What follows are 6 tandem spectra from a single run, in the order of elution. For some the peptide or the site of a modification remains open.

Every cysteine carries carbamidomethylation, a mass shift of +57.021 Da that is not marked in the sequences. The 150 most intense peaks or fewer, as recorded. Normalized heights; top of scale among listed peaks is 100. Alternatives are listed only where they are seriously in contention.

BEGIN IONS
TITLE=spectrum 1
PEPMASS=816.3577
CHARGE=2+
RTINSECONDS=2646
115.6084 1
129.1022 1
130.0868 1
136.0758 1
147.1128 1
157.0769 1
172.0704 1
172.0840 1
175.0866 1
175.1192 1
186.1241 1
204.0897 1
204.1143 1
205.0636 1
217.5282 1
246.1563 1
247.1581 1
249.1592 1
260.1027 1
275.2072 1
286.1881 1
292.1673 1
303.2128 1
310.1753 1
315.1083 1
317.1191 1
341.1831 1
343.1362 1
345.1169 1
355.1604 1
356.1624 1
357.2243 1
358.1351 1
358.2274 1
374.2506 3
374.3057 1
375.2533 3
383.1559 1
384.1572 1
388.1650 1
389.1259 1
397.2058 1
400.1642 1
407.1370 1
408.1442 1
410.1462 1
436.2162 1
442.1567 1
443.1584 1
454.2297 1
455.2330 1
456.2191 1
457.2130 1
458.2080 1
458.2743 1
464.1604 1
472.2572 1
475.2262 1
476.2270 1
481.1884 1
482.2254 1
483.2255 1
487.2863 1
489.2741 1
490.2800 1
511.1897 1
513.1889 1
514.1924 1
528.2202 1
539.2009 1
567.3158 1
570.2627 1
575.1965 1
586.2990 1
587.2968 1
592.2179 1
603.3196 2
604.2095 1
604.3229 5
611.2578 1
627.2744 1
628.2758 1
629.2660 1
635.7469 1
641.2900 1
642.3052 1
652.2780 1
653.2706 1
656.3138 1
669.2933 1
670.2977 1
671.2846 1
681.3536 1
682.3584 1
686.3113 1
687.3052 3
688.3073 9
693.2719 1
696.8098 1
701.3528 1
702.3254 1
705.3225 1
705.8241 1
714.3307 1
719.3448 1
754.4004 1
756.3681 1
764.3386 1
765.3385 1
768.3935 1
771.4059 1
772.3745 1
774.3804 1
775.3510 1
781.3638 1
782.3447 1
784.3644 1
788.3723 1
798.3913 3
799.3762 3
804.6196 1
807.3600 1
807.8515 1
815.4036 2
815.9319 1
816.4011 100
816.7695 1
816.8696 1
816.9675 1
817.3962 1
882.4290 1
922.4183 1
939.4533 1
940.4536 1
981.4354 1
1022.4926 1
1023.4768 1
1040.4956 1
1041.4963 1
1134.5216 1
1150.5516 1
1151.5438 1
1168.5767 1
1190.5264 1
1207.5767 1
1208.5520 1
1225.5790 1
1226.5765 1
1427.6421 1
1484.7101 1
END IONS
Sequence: M(+15.99)GW(+15.99)GQTGNSNIGSYK [fairly high]
PTMs: oxidation on M1 and oxidation on W3
Chemical formula: C68H102N20O25S
Cleavages seen: 13 of 14
Protein match: TonB-dependent receptor, plug (PBR_0363, D8DY14)
What each peak is:
ion	m/z
y1-H2O+	129.1022
y1-NH3+	130.0868
imm(Y)	136.0758
y1+	147.1128
b2+	205.0636
y2-H2O+	292.1673
y2+	310.1753
b3-H2O+	389.1259
y3+	397.2058
b4-CH4SO+	400.1642
b3+	407.1370
b3+ isotope	408.1442
y4-H2O+	436.2162
y4+	454.2297
y4+ isotope	455.2330
b4+	464.1604
b5-CH4SO+	528.2202
y5+	567.3158
b5-NH3+	575.1965
b5+	592.2179
b6-CH4SO+	629.2660
y6+	681.3536
y6+ isotope	682.3584
b6+	693.2719
y13-H2O++	705.3225
y13-H2O++ isotope	705.8241
y13++	714.3307
y7+	768.3935
precursor-CH4SO++	784.3644
precursor-H2O++	807.3600
precursor-NH3++	807.8515
y8+	882.4290
y9-NH3+	922.4183
y9+	939.4533
y9+ isotope	940.4536
y10-H2O+	1022.4926
y10-NH3+	1023.4768
y10+	1040.4956
y10+ isotope	1041.4963
y11-H2O+	1150.5516
y11-NH3+	1151.5438
y12-H2O+	1207.5767
y12-NH3+	1208.5520
y12+	1225.5790
y12+ isotope	1226.5765
y13+	1427.6421

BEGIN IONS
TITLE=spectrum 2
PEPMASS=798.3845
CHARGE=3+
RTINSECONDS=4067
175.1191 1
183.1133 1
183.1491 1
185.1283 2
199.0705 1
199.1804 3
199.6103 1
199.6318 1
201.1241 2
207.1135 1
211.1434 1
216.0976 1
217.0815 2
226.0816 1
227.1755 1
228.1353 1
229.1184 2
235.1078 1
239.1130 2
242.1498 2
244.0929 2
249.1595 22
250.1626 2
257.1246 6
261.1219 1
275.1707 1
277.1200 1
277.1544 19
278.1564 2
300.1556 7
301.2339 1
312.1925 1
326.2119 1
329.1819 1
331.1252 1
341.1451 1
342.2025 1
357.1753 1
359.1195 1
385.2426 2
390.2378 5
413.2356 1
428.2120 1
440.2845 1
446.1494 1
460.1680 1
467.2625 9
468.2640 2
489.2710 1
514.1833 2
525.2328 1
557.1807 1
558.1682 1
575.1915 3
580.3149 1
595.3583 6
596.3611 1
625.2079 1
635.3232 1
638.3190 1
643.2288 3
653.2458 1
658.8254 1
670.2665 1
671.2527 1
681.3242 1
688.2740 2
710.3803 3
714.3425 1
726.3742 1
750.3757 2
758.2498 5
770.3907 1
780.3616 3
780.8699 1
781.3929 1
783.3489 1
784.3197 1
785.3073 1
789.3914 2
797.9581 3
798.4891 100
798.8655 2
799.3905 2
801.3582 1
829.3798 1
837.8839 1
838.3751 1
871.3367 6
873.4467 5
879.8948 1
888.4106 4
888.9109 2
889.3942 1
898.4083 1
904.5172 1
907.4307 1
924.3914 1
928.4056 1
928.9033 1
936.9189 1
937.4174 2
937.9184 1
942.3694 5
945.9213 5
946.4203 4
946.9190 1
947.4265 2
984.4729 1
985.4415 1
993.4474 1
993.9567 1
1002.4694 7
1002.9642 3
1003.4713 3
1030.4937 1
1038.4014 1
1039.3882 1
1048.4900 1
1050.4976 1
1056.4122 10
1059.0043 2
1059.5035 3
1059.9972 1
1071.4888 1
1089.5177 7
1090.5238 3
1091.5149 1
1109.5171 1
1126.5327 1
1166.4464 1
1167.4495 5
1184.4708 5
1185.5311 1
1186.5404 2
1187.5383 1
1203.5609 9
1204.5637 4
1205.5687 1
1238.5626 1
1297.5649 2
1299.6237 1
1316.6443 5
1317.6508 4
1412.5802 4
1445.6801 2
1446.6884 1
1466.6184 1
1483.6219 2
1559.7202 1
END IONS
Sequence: LYLLDTDNELNSEYDKPITH [high]
PTMs: none
Chemical formula: C106H161N25O38
Cleavages seen: 15 of 19
Protein match: Maltodextrin phosphorylase (malP, D8DWT3)
What each peak is:
ion	m/z
int(PI-CO)	183.1491
int(DT-H2O)	199.0705
int(LL-CO)	199.1804
int(LD-CO)	201.1241
int(PI)	211.1434
int(NE-CO)	216.0976
int(DT)	217.0815
int(NE-H2O)	226.0816
int(LL)	227.1755
int(LN)	228.1353
int(LD)	229.1184
y2-H2O+	239.1130
int(NE)	244.0929
a2+	249.1595
a2+ isotope	250.1626
y2+	257.1246
b2+	277.1544
b2+ isotope	278.1564
int(PIT)	312.1925
int(TDN)	331.1252
int(LLD)	342.2025
int(NEL)	357.1753
int(DNE)	359.1195
b3+	390.2378
int(KPIT)	440.2845
int(DTDN)	446.1494
int(TDNE)	460.1680
y4+	467.2625
y4+ isotope	468.2640
y5+	595.3583
y5+ isotope	596.3611
y11++	658.8254
y6+	710.3803
y12-H2O++	714.3425
y13++	780.3616
y13++ isotope	780.8699
y14-NH3++	829.3798
y14++	837.8839
y7+	873.4467
y15-NH3++	879.8948
y15++	888.4106
y15++ isotope	888.9109
y16-H2O++	936.9189
y16-NH3++	937.4174
y16-NH3++ isotope	937.9184
y16++	945.9213
y16++ isotope	946.4203
y16++ 2nd isotope	946.9190
y16++ 3rd isotope	947.4265
y8-H2O+	984.4729
y17-H2O++	993.4474
y17-H2O++ isotope	993.9567
y18-NH3++	1050.4976
y18++	1059.0043
y18++ isotope	1059.5035
y18++ 2nd isotope	1059.9972
y9+	1089.5177
y9+ isotope	1090.5238
y10-NH3+	1186.5404
y10-NH3+ isotope	1187.5383
y10+	1203.5609
y10+ isotope	1204.5637
y10+ 2nd isotope	1205.5687
y11-NH3+	1299.6237
y11+	1316.6443
y11+ isotope	1317.6508
y12+	1445.6801
y12+ isotope	1446.6884
y13+	1559.7202

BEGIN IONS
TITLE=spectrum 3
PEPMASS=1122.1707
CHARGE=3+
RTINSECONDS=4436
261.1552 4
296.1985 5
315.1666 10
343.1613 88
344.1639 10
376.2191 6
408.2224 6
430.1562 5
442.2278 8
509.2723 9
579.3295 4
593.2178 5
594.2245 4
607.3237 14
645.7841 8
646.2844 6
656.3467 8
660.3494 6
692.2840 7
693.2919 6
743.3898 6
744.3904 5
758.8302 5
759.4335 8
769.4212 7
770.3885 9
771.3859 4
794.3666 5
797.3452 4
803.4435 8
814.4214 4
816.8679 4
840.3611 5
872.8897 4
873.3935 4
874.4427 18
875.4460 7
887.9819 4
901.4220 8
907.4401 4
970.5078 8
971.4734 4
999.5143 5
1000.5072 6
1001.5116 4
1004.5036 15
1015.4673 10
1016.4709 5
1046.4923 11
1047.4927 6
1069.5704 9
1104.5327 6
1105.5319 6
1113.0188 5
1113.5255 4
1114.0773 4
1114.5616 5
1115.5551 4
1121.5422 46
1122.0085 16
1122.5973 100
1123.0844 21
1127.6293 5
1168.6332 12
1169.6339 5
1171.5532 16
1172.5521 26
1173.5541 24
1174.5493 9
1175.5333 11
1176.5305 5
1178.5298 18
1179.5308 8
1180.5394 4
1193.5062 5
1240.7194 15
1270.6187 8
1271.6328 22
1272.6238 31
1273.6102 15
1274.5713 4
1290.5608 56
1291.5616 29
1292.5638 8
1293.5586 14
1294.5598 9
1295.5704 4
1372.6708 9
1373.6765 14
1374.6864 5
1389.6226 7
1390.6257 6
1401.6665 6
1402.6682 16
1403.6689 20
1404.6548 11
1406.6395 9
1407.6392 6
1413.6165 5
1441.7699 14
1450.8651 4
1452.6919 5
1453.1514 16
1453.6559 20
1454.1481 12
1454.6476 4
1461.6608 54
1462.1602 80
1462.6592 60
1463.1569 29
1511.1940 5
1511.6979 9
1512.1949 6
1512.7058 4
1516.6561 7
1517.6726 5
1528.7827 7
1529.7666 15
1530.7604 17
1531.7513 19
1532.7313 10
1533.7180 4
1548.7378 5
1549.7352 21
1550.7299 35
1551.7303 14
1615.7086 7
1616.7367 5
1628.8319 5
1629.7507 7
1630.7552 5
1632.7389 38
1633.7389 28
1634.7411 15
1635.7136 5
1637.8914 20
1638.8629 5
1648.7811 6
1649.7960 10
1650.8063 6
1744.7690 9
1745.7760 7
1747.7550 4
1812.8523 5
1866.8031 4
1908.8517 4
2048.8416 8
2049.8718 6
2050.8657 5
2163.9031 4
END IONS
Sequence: NDIVPPTINHVDGDEDPELDYNMNFTFNK picked at isotope +1 [medium] or NDIVPPTIN(+0.98)HVDGDEDPELDYNMNFTFNK [very low]
The 1 Da shift has two readings: isotope or deamidation.
Protein match: 3-oxoacyl-[acyl-carrier-protein] synthase 2 (fabF, D8DXQ1)
What each peak is for the leading candidate:
ion	m/z
y2+	261.1552
a3+	315.1666
b3+	343.1613
b3+ isotope	344.1639
y3+	408.2224
b4+	442.2278
y4+	509.2723
y5+	656.3467
int(PPTINH)	660.3494
y6+	770.3885
y6+ isotope	771.3859
y13++	816.8679
y7+	901.4220
y8+	1015.4673
y8+ isotope	1016.4709
y9+	1178.5298
y9+ isotope	1179.5308
y9+ 2nd isotope	1180.5394
y10+	1293.5586
y10+ isotope	1294.5598
y10+ 2nd isotope	1295.5704
b13+	1372.6708
b13+ isotope	1373.6765
b13+ 2nd isotope	1374.6864
y11-NH3+	1389.6226
y11-NH3+ isotope	1390.6257
y11+	1406.6395
y11+ isotope	1407.6392
y25-NH3++	1453.1514
y25-NH3++ isotope	1453.6559
y25-NH3++ 2nd isotope	1454.1481
y25-NH3++ 3rd isotope	1454.6476
y25++	1461.6608
y25++ isotope	1462.1602
y25++ 2nd isotope	1462.6592
y25++ 3rd isotope	1463.1569
y26++	1511.1940
y26++ isotope	1511.6979
y26++ 2nd isotope	1512.1949
y26++ 3rd isotope	1512.7058
y13-NH3+	1615.7086
b15+	1616.7367
y13+	1632.7389
y13+ isotope	1633.7389
y13+ 2nd isotope	1634.7411
y14+	1747.7550
y17+	2048.8416
y18+	2163.9031

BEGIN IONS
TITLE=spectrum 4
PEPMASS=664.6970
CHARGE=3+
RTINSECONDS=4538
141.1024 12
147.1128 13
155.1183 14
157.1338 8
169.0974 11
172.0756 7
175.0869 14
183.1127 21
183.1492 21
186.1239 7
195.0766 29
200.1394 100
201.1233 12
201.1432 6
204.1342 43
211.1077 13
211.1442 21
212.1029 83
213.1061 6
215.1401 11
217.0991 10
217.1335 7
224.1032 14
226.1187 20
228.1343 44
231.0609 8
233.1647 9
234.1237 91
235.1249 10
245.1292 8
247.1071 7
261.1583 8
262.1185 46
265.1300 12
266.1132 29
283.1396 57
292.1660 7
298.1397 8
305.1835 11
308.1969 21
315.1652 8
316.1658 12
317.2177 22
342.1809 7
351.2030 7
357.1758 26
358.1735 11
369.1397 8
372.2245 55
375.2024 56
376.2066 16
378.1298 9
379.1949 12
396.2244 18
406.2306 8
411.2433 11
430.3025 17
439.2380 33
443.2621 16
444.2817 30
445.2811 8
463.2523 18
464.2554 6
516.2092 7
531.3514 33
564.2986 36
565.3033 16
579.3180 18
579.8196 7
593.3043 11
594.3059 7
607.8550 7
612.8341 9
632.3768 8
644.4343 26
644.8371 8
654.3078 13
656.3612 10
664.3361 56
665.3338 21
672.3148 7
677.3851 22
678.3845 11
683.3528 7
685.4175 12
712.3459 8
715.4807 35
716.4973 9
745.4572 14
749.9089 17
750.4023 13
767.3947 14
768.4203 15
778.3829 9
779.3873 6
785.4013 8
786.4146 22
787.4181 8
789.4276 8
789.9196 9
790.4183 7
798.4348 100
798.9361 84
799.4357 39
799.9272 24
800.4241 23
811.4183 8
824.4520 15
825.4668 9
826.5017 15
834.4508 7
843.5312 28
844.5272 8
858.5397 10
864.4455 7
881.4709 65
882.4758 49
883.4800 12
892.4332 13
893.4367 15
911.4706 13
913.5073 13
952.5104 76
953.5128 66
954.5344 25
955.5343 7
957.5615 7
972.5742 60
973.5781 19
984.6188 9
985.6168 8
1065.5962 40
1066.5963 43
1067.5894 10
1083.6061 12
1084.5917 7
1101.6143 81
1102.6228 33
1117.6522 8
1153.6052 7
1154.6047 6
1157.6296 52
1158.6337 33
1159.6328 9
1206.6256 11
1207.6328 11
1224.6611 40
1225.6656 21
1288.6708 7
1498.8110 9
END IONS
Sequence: NPALPPLMPFLDNKAPQK picked at isotope +1 [high]
PTMs: none
Chemical formula: C92H147N23O24S
Cleavages seen: 10 of 17
Protein match: YngK protein (yngK, D8DXW0)
What each peak is:
ion	m/z
y1+	147.1128
b2-NH3+	195.0766
b2+	212.1029
b2+ isotope	213.1061
b3-H2O+	265.1300
b3-NH3+	266.1132
b3+	283.1396
int(LPP)	308.1969
int(DNK)	358.1735
y3+	372.2245
b4-NH3+	379.1949
b4+	396.2244
int(PPLM)	439.2380
y4+	443.2621
y10++	579.3180
y10++ isotope	579.8196
y11++	644.8371
y13++	749.9089
y14-H2O++	789.4276
y14-NH3++	789.9196
y14-NH3++ isotope	790.4183
y14++	798.4348
y14++ isotope	798.9361
y14++ 2nd isotope	799.4357
b8+	834.4508
y8+	913.5073
y10+	1157.6296
y10+ isotope	1158.6337
y10+ 2nd isotope	1159.6328
y11+	1288.6708
y13+	1498.8110

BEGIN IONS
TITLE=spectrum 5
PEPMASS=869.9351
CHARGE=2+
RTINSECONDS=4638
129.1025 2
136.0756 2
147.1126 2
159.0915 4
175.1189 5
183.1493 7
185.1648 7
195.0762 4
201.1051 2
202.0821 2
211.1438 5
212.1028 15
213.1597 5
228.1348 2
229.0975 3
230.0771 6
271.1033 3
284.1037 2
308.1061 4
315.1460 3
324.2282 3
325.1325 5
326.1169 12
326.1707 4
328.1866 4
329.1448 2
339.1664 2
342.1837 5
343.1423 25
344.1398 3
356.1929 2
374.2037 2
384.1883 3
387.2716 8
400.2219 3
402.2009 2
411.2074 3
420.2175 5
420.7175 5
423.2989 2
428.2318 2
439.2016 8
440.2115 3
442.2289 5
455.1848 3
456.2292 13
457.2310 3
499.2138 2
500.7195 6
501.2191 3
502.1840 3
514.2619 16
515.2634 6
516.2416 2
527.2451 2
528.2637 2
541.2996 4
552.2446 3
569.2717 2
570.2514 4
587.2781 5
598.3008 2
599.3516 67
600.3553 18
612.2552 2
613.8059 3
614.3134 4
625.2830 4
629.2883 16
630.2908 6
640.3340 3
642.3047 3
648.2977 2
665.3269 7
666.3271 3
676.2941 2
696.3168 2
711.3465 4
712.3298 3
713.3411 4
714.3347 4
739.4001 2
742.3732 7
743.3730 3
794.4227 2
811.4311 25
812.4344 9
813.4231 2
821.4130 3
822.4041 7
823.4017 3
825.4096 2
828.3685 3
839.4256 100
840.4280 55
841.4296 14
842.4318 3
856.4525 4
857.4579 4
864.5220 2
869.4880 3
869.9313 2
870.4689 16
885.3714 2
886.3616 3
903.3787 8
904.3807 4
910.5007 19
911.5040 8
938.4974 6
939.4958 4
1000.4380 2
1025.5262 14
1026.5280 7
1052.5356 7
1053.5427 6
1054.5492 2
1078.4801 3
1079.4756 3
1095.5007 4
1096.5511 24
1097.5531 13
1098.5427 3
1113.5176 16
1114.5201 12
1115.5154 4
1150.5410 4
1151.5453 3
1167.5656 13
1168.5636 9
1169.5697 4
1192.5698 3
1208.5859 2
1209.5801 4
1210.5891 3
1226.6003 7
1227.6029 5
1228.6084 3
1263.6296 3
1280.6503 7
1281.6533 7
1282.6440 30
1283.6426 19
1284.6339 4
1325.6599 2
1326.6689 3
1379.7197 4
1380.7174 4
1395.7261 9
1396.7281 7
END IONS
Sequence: NPMLWADVPDPDVIR picked at isotope +1 [high]
PTMs: none
Chemical formula: C78H120N20O23S
Cleavages seen: 10 of 14
Protein match: CHU large protein candidate polyfunctional acetylxylan esterase/B-xylosidase/a-L-arabinofuranosidase, CBM9 module, Glycoside Hydrolase Family 43 protein and Carbohydrate Esterase Family 6 protein (PBR_0392, D7SFG9)
What each peak is:
ion	m/z
imm(W)	159.0915
y1+	175.1189
int(VI-CO)	185.1648
b2-NH3+	195.0762
b2+	212.1028
int(VI)	213.1597
a3+	315.1460
b3-H2O+	325.1325
b3-NH3+	326.1169
int(DVI)	328.1866
int(PML)	342.1837
b3+	343.1423
y3+	387.2716
a4+	428.2318
b4-NH3+	439.2016
b4+	456.2292
b4+ isotope	457.2310
int(PMLW)	528.2637
y5+	599.3516
y5+ isotope	600.3553
a5+	614.3134
b5-NH3+	625.2830
b5+	642.3047
b6-NH3+	696.3168
b6+	713.3411
y7+	811.4311
y7+ isotope	812.4344
b7+	828.3685
y8+	910.5007
y8+ isotope	911.5040
y9+	1025.5262
y9+ isotope	1026.5280
y11+	1282.6440
y11+ isotope	1283.6426
y12+	1395.7261
y12+ isotope	1396.7281

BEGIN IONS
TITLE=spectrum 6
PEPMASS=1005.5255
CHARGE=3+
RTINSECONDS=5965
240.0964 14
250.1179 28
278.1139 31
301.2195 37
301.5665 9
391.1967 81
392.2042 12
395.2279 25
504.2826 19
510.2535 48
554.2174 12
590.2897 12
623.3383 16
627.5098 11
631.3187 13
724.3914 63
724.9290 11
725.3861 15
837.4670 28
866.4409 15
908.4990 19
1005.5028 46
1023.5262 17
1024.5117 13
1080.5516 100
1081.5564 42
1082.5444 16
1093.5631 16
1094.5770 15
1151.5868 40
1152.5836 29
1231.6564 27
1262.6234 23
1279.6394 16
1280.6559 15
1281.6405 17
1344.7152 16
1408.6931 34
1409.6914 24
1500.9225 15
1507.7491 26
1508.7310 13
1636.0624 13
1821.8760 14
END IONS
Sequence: NYLITNFNIVNSLVEQAGDAITIDFTK picked at isotope +1 [fairly high]
PTMs: none
Chemical formula: C136H213N33O44
Cleavages seen: 17 of 26
Protein match: Putative lipoprotein (PBR_1569, D8DU09)
What each peak is:
ion	m/z
a2+	250.1179
b2+	278.1139
b3+	391.1967
b3+ isotope	392.2042
y3+	395.2279
b4+	504.2826
y4+	510.2535
y5+	623.3383
y12-H2O++	631.3187
y6+	724.3914
y7+	837.4670
b7+	866.4409
y8+	908.4990
y9+	1023.5262
y10+	1080.5516
y10+ isotope	1081.5564
b9+	1093.5631
y11+	1151.5868
y11+ isotope	1152.5836
y12-NH3+	1262.6234
y12+	1279.6394
y13+	1408.6931
y13+ isotope	1409.6914
y14+	1507.7491

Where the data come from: Sampled organism(s): Segatella baroniae B14. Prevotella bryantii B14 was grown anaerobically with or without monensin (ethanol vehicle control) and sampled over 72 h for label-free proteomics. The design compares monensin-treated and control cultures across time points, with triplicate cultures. Conditions of this sample: strain: B14; material: cells; medium: M2-B. The protein sample was treated with trypsin for digestion. Instrument: Q Exactive HF (fragmentation by HCD).